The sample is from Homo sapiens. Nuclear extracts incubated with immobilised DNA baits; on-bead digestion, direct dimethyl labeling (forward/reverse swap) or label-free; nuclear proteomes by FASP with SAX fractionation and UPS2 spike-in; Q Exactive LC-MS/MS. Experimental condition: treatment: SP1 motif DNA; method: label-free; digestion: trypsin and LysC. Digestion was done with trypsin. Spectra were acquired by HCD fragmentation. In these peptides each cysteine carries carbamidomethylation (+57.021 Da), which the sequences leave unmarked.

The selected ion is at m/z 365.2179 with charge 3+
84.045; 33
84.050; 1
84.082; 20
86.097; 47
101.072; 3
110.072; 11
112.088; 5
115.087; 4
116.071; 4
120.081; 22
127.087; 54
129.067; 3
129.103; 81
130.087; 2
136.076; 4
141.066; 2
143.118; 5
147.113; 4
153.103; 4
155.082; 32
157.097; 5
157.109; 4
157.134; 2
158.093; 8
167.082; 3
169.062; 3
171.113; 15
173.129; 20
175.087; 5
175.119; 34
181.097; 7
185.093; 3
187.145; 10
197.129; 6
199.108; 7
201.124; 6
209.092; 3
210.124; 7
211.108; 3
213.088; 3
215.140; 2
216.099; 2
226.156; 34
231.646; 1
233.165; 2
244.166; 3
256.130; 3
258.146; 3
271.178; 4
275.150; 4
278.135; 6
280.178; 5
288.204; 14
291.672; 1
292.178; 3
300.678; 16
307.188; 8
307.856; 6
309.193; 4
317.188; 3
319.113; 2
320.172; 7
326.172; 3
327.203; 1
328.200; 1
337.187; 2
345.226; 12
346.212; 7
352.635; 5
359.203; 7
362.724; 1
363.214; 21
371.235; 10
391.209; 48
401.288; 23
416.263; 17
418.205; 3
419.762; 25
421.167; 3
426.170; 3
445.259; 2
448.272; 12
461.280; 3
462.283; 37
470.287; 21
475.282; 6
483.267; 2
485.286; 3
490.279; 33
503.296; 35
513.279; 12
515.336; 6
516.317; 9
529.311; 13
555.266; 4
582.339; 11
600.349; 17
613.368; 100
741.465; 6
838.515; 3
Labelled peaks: y1 at 175.119; y2 at 288.204; y3 at 401.288; y4 at 516.317; y5 at 613.368; y5++ at 307.188; y6 at 741.465; y6++ at 371.235; y7 at 838.515; y7++ at 419.762; y7+++ at 280.178; y8++ at 470.287; y9+++ at 346.212; b2 at 155.082; b3 at 256.130; y1-H2O at 157.109; y1-NH3 at 158.093; y2-NH3 at 271.178; y6-NH3++ at 362.724; y8-H2O++ at 461.280; a2 at 127.087; internal-TPK-H2O at 309.193; internal-PDL at 326.172; internal-TPK at 327.203; imm. K-NH3 at 84.082; imm. L/I at 86.097; imm. R-NH3 at 112.088
Top candidate: GPTPKPDLLR (secure)
Chemical formula: C49H84N14O14
Error: +2.5 ppm
Matched intensity: 39%
Bond coverage: 9 of 9
From protein: Little elongation complex subunit 1 (ICE1, Q9Y2F5)
Residues: 830-839
Organism: Homo sapiens
Observed mass: 1092.632 Da
Order not shown by the fragments: none